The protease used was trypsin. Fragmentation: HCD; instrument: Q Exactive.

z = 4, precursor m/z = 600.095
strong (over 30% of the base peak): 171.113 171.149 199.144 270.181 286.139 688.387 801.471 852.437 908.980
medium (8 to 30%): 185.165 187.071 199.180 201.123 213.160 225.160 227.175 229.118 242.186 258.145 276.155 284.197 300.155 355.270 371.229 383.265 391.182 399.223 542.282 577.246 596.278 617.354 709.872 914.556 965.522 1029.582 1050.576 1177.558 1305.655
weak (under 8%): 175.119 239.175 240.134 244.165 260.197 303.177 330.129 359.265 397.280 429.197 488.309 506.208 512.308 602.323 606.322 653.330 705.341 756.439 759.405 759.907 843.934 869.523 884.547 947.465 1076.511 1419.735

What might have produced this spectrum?
1. VVVGLLLGEVIKTEELKADDEK - secure

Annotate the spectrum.
171.149 is a2 | 286.139 is internal GEV | 199.144 is b2 | 852.437 is y15++ | 270.181 is internal VGL | 908.980 is y16++ | 276.155 is y2 | 284.197 is internal GLL | 399.223 is internal LGEV | 258.145 is y2-H2O | 371.229 is internal ELK | 1177.558 is y10 | 577.246 is y5 | 965.522 is y17++ | 1305.655 is y11 | 300.155 is internal LGE | 383.265 is internal VGLL | 1050.576 is y19++ | 709.872 is y12++ | 391.182 is y3 | 705.341 is y6 | 759.907 is y13++ isotope | 759.405 is y13++ | 653.330 is y11++ | 1076.511 is y9 | 506.208 is y4 | 397.280 is internal GLLL | 606.322 is y16+++ | 947.465 is y8

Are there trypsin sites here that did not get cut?
2, on the C-terminal side of K12 and K17.